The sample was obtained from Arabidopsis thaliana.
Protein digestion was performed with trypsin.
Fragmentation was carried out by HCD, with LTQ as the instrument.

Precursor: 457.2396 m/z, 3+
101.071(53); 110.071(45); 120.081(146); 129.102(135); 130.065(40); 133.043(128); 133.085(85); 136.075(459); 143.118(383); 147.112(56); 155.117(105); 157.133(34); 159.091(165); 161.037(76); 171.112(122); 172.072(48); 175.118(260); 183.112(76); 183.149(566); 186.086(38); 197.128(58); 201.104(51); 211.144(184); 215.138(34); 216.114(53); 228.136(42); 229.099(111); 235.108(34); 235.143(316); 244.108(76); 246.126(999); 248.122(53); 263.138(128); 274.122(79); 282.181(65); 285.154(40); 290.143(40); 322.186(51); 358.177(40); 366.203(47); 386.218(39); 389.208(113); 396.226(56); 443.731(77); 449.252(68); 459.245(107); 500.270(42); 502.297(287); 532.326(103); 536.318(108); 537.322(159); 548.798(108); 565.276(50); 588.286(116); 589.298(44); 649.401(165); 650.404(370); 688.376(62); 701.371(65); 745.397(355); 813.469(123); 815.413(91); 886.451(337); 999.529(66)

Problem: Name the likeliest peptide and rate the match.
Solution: C[Carbamidomethyl]LPIANIEHFR
Probability correct: 0.99

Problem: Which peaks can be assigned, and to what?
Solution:
mz,ion
110.071,immonium H
120.081,immonium F
133.043,a1
175.118,y1
246.126,a2
274.122,b2
282.181,int. PIA
322.186,y2
366.203,y9³⁺
396.226,int. PIAN
443.731,y7²⁺
459.245,y3
500.270,y8²⁺
548.798,y9²⁺
588.286,y4
589.298,b10-H2O²⁺
701.371,y5
815.413,y6
886.451,y7
999.529,y8